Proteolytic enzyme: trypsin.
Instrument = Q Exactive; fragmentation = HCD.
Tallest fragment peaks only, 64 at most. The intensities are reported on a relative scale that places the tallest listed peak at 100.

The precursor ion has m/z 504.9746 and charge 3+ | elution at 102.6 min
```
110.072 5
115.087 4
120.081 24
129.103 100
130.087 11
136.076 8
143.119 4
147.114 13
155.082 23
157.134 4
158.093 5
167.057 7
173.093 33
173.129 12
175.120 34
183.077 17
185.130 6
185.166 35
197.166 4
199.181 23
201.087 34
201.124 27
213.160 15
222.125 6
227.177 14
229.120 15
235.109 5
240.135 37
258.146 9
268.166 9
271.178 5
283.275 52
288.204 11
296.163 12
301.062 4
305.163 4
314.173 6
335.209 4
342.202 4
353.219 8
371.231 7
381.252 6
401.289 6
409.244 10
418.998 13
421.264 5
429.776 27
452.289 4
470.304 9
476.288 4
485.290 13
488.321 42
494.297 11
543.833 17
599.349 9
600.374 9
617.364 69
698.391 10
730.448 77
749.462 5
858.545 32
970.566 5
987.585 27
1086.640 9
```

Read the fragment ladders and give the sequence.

The 3+ precursor at m/z 504.9746 corresponds to a neutral mass of 1511.902 Da.

From the C-terminus, the y series, with water plus one proton (19.018) as its origin:
y1 175.120: +156.102 = R
y2 288.204: +113.084 = L/I
y3 401.289: +113.085 = L/I
y4 488.321: +87.032 = S
y5 617.364: +129.043 = E
y6 730.448: +113.084 = L/I
y7 858.545: +128.097 = K
y8 987.585: +129.040 = E
Beyond the last y ion, up to the whole peptide (MH+): 525.32 = an unresolved gap

We read the b series from the N-terminus, starting from a proton (1.007):
b2 201.087: +200.080 = a mass that would fit A + E
b3 314.173: +113.086 = L/I

Given the precursor mass, the b ion at 314.173 and the y ion at 987.585 break bonds that are 212.16 apart: a mass that would fit L/I + V

Together the steps give <gap 200.080>L<gap 212.16>EKLESLLR, with each open stretch written as its mass. L is written for L/I.

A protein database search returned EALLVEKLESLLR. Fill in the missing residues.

200.080 Da is EA, whose residues add up to 200.080.
212.16 Da is LV, whose residues add up to 212.152.
Calculated mass 1511.892 Da; observed 1511.902 Da.

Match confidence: 99%
Peaks accounted for: 157.134 is internal AL-CO | 158.093 is y1-NH3 | 173.093 is a2 | 173.129 is internal SL-CO | 175.120 is y1 | 183.077 is b2-H2O | 185.130 is internal AL | 185.166 is internal LV-CO | 199.181 is internal LL-CO | 201.087 is b2 | 201.124 is internal SL | 213.160 is internal LV | 227.177 is internal LL | 229.120 is internal VE | 240.135 is internal EK-H2O | 258.146 is internal EK | 271.178 is y2-NH3 | 288.204 is y2 | 296.163 is b3-H2O | 314.173 is b3 | 342.202 is internal LVE | 353.219 is internal EKL-H2O | 371.231 is internal EKL | 401.289 is y3 | 409.244 is b4-H2O | 421.264 is y7-NH3^2+ | 429.776 is y7^2+ | 485.290 is y8-H2O^2+ | 488.321 is y4 | 494.297 is y8^2+ | 543.833 is y9^2+ | 599.349 is y5-H2O | 600.374 is y10^2+ | 617.364 is y5 | 730.448 is y6 | 858.545 is y7 | 970.566 is y8-NH3 | 987.585 is y8